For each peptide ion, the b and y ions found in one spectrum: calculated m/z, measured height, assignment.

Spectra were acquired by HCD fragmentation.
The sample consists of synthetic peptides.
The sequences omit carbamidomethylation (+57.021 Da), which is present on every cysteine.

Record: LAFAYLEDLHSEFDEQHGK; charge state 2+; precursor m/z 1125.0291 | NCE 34
147.113/10[y1] 185.128/50[b2] 204.134/34[y2] 332.197/100[b3] 341.193/84[y3] 403.234/78[b4]
566.297/29[b5] 598.294/41[y5] 679.381/17[b6] 713.321/16[y6] 923.916/16[y15^2] 989.432/19[y8]
1076.464/65[y9] 1213.523/88[y10] 1326.607/43[y11] 1441.634/39[y12] 1570.677/44[y13] 1683.761/26[y14]
1846.824/15[y15]

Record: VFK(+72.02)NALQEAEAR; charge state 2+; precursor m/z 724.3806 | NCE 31
175.119/64[y1] 246.156/32[y2] 247.144/24[b2] 373.216/3[b6^2] 375.199/16[y3] 437.245/2[b7^2]
446.236/31[y4] 447.260/29[b3] 501.254/5[y9^2] 537.285/12[b9^2] 561.303/22[b4] 575.278/32[y5]
601.312/11[y10^2] 601.806/9[b10^2] 632.340/16[b5] 637.325/3[b11^2] 674.846/3[y11^2] 703.337/72[y6]
816.421/58[y7] 887.458/49[y8] 1001.501/100[y9] 1073.563/1[b9] 1201.617/48[y10] 1202.605/31[b10]
1348.686/5[y11]

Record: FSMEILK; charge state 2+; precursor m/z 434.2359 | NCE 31
147.113/32[y1] 235.108/59[b2] 260.197/39[y2] 317.186/5[y5^2] 360.702/1[y6^2] 366.148/1[b3]
373.281/20[y3] 495.191/5[b4] 502.324/19[y4] 608.275/1[b5] 633.364/55[y5] 720.396/100[y6]

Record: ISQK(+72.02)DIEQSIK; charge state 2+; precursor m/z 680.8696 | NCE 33
147.113/17[y1] 201.123/10[b2] 260.197/6[y2] 329.182/6[b3] 347.229/17[y3] 379.208/1[b6^2]
475.287/14[y4] 516.782/4[y8^2] 529.298/4[b4] 551.275/28[b9^2] 580.812/5[y9^2] 604.330/28[y5]
607.817/1[b10^2] 624.328/4[y10^2] 644.325/5[b5] 717.414/21[y6] 757.409/1[b6] 832.441/62[y7]
886.452/2[b7] 1014.510/4[b8] 1032.557/54[y8] 1101.542/100[b9] 1160.616/10[y9] 1214.626/2[b10]
1247.648/21[y10]

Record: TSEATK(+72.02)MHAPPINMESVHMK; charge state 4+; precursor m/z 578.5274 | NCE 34
147.113/34[y1] 189.087/100[b2] 244.123/7[y6^3] 278.153/33[y2] 318.130/10[b3] 389.167/8[b4]
415.212/65[y3] 428.214/6[y11^3] 431.202/10[y7^2] 479.719/10[b8^2] 488.223/6[y8^2] 514.281/12[y4]
515.237/35[b9^2] 563.763/16[b10^2] 601.313/86[y5] 612.290/8[b11^2] 641.818/42[y11^2] 730.355/94[y6]
861.396/56[y7] 958.430/26[b8] 975.439/84[y8] 997.486/7[y17^2] 1029.467/20[b9] 1088.523/11[y9]
1185.575/10[y10] 1282.628/31[y11]

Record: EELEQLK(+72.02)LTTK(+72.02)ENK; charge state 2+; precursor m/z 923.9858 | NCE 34
147.113/57[y1] 259.092/69[b2] 261.156/51[y2] 590.314/46[y4] 691.362/44[y5] 792.410/90[y6]
905.494/100[y7] 1105.610/92[y8] 1218.694/48[y9] 1346.753/28[y10]